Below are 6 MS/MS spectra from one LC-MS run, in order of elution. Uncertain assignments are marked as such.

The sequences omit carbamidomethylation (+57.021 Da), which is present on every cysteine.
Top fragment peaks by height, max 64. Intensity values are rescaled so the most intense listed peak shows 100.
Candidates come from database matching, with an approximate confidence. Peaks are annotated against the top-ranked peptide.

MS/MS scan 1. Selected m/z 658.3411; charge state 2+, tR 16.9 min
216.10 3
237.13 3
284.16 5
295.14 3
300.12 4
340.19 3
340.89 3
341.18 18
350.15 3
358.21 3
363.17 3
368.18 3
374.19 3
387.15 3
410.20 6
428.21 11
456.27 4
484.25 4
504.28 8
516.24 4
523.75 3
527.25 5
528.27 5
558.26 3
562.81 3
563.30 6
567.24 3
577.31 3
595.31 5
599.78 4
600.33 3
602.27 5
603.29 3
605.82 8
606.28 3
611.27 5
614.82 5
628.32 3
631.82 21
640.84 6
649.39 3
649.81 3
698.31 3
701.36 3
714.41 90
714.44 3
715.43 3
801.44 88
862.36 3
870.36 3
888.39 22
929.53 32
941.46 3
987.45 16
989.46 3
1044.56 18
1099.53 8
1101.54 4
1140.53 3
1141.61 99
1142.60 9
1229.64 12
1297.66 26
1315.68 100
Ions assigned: 504.28 (y4), 714.41 (y6 +PI), 801.44 (y7 +S), 929.53 (y8 +K), 1044.56 (y9 +D), 1141.61 (y10 +P), 614.82 (y11++ +S), 387.15 (b4), 602.27 (b6 +KS), 941.46 (b9 +PIE), 358.21 (y3-NH3), 600.33 (y5-NH3), 456.27 (y8-H2O++), 605.82 (y11-H2O++), 1315.68 (precursor), 300.12 (int(SPD)), 340.19 (int(PIE)), 341.18 (int(PDK)), 428.21 (int(SPDK))
Proposed sequence: SSPDKSPIETVR
Conf.: firm
Error: -7.8 ppm | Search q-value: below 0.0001 | Observed mass: 1314.668 Da

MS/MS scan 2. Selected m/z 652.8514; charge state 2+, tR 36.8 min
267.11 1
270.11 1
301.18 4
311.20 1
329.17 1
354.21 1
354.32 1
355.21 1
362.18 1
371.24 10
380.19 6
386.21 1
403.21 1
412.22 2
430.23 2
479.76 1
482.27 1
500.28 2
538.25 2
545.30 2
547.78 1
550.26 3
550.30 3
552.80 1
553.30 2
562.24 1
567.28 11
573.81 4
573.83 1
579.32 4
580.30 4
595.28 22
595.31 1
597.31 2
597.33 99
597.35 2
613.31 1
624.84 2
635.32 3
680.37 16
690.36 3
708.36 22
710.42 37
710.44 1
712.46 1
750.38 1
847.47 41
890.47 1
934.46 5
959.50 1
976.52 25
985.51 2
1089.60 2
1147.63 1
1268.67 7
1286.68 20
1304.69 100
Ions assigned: 371.24 (y3 +PVR), 500.28 (y4 +E), 597.33 (y5 +P), 710.42 (y6 +L), 847.47 (y7 +H), 976.52 (y8 +E), 1089.60 (y9 +L), 545.30 (y9++), 573.81 (y10++ +G), 595.28 (b6), 708.36 (b7 +L), 403.21 (b8++ +P), 934.46 (b9 +E), 354.21 (y3-NH3), 482.27 (y4-H2O), 579.32 (y5-H2O), 580.30 (y5-NH3), 479.76 (y8-H2O++), 690.36 (b7-H2O), 567.28 (a6), 680.37 (a7), 1304.69 (precursor), 267.11 (int(EH)), 362.18 (int(LEH-H2O)), 380.19 (int(LEH))
Proposed sequence: GTGLEHLPEPVR
Conf.: firm
Error: -0.2 ppm | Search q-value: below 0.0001 | Observed mass: 1303.688 Da

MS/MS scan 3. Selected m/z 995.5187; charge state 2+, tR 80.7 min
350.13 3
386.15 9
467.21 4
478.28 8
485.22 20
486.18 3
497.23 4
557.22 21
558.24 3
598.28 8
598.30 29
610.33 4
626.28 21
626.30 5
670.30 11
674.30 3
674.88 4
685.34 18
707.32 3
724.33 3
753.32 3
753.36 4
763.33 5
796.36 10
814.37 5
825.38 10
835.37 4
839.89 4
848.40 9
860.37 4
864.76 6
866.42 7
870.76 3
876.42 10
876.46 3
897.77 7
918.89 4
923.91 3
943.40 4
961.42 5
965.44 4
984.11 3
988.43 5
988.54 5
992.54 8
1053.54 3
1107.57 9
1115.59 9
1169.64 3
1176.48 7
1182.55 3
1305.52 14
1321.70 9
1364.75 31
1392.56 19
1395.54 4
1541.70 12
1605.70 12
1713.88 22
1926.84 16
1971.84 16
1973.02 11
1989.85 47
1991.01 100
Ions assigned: 1364.75 (y13), 1713.88 (y16 +YGE), 497.23 (b4), 626.28 (b5 +E), 598.28 (a5)
Proposed sequence: YLYGEPVQGTAYVVFGVK
Conf.: tentative
Observed mass: 1989.023 Da

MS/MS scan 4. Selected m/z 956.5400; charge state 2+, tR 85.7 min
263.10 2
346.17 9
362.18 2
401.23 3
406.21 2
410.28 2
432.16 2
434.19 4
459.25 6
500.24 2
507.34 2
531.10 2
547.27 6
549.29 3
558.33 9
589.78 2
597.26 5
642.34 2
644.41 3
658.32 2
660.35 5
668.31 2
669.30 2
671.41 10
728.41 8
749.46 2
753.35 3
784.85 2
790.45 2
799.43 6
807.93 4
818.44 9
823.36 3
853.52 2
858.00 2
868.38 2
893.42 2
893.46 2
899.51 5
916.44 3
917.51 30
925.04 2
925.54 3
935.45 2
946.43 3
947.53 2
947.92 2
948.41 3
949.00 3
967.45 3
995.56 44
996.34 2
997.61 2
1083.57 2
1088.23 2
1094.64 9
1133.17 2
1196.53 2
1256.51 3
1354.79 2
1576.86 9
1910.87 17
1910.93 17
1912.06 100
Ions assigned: 728.41 (y7), 799.43 (y8 +A), 995.56 (y10 +PV), 1094.64 (y11 +V), 346.17 (b3 +TPF), 459.25 (b4 +L), 558.33 (b5 +V), 671.41 (b6 +L), 818.44 (b7 +M[Oxidation]), 917.51 (b8 +V), 853.52 (b8-CH4SO), 899.51 (b8-H2O), 790.45 (a7), 947.53 (precursor-H2O++), 1912.06 (precursor)
Proposed sequence: TPFLVLM[Oxidation]VPVAPTNVAAR
Conf.: good
Error: +0.1 ppm | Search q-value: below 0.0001 | Observed mass: 1911.065 Da

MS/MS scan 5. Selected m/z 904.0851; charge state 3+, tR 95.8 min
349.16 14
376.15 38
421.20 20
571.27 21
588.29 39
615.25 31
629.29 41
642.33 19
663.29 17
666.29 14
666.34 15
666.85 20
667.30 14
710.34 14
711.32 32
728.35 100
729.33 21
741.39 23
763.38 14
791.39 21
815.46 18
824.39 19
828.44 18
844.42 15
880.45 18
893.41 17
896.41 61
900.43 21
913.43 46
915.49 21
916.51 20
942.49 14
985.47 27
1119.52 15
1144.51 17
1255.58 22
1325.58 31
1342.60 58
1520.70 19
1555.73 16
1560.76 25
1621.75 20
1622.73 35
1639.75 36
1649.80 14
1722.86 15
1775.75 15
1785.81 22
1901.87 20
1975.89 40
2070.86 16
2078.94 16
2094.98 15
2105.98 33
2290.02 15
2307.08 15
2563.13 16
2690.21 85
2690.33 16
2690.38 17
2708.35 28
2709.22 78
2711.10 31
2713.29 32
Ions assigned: 376.15 (y3 +NQD), 588.29 (y5 +LV), 1255.58 (y11), 629.29 (b6), 728.35 (b7 +V), 985.47 (b9 +WA), 1342.60 (b12 +NNE), 1975.89 (b18), 571.27 (y5-NH3), 710.34 (b7-H2O), 711.32 (b7-NH3), 896.41 (b8-H2O), 1325.58 (b12-NH3), 1639.75 (b15-H2O), 1901.87 (b17-NH3), 2105.98 (b19-NH3)
Proposed sequence: LDANTNVWANNEITTFNGFLVNQD
Conf.: good
Error: -12.4 ppm | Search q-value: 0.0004 | Observed mass: 2709.233 Da

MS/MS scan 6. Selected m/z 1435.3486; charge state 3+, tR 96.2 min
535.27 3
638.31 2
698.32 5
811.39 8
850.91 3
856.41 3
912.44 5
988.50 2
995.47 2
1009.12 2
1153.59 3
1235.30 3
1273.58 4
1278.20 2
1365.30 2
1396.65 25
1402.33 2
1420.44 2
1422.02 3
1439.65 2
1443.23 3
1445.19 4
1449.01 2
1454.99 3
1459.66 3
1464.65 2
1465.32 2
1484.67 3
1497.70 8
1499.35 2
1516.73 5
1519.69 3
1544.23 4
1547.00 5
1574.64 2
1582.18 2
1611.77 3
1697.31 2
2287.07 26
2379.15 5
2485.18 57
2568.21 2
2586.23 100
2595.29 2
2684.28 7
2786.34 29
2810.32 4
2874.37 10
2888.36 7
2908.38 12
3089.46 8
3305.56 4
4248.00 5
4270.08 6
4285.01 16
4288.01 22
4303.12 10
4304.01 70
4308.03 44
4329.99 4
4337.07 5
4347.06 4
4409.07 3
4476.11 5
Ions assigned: 535.27 (y4), 1396.65 (y12), 1497.70 (y13 +T), 856.41 (y15++ +TL), 995.47 (y17++ +DY), 2287.07 (y20 +PSL), 2485.18 (y22 +PT), 2586.23 (y23 +T), 2786.34 (y25 +TV), 1443.23 (y26++ +V), 1516.73 (y27++ +M[Oxidation]), 3305.56 (y29 +CI), 698.32 (b6), 811.39 (b7 +L), 912.44 (b8 +T), 2908.38 (b26), 2568.21 (y23-H2O), 4304.01 (precursor)
Proposed sequence: ATTFNYLTSCIM[Oxidation]VTVTPTPSLDYTLTPLSGDQYTSCLR
Conf.: good
Error: -3.1 ppm | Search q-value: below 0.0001 | Observed mass: 4303.024 Da

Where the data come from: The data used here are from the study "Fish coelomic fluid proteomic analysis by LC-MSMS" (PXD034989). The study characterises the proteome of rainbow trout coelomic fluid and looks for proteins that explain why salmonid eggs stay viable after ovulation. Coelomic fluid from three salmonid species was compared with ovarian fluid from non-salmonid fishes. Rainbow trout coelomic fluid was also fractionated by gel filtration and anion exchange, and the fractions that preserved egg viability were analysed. The digestion used trypsin. Measured on timsTOF Pro.